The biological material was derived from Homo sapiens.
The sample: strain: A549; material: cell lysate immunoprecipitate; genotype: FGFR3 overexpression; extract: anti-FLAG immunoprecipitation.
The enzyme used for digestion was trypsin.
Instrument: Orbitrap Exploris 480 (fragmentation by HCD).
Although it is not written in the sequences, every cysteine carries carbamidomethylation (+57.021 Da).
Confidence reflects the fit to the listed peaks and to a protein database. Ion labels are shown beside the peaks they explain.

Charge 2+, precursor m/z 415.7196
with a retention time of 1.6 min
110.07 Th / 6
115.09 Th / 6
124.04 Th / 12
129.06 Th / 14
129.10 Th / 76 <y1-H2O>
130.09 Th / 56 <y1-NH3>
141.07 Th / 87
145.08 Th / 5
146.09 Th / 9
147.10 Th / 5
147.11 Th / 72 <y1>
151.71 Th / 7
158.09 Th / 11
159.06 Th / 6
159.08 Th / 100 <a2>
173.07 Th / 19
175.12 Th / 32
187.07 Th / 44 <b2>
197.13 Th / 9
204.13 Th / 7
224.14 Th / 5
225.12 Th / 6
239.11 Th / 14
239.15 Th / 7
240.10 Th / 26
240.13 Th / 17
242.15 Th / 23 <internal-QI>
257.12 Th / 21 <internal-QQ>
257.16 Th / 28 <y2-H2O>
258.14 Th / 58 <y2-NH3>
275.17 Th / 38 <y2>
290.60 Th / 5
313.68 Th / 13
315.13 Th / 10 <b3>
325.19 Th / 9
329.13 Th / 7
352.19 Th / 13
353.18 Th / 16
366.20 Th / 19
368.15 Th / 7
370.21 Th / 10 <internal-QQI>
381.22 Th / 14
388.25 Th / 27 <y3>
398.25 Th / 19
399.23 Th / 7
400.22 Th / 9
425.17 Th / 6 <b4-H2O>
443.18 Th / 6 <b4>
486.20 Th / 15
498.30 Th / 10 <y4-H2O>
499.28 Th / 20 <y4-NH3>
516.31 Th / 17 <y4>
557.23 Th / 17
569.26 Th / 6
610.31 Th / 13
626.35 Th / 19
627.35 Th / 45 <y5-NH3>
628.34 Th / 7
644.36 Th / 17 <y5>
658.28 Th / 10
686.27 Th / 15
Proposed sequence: GEQQIQK
Conf.: secure, 99%
Molecular formula: C34H59N11O13; Theoretical neutral mass: 829.4294 Da; Precursor mass error: -5.7 ppm; Taxon: Homo sapiens; Precursor neutral mass: 829.425 Da; Order taken from the database: G1-E2